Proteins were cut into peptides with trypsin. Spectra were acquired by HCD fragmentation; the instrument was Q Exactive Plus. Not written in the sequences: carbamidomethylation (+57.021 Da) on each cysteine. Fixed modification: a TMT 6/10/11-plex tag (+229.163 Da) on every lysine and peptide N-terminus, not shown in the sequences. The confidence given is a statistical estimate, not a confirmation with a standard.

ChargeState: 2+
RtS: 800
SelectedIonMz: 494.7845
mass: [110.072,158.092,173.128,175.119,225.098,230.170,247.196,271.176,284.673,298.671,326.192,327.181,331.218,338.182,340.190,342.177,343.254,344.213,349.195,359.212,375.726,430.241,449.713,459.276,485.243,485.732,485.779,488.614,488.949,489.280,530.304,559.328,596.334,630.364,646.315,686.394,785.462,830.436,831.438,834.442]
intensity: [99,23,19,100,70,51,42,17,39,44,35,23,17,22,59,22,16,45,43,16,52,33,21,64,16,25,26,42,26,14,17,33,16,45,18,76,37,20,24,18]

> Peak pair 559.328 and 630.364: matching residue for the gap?
The distance between the peaks is 71.036, which fits the residue mass of alanine (A), 71.037.

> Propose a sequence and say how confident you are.
LSEAPSR
Confidence: highly likely, 95%

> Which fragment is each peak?
y1 (175.12) | y4 (430.24) | y6 (646.32) | b1 (343.25) | b3 (559.33) | b4 (630.36) | y1-NH3 (158.09) | y3-NH3 (342.18) | precursor-H2O²⁺ (485.78) | whole tag (230.17)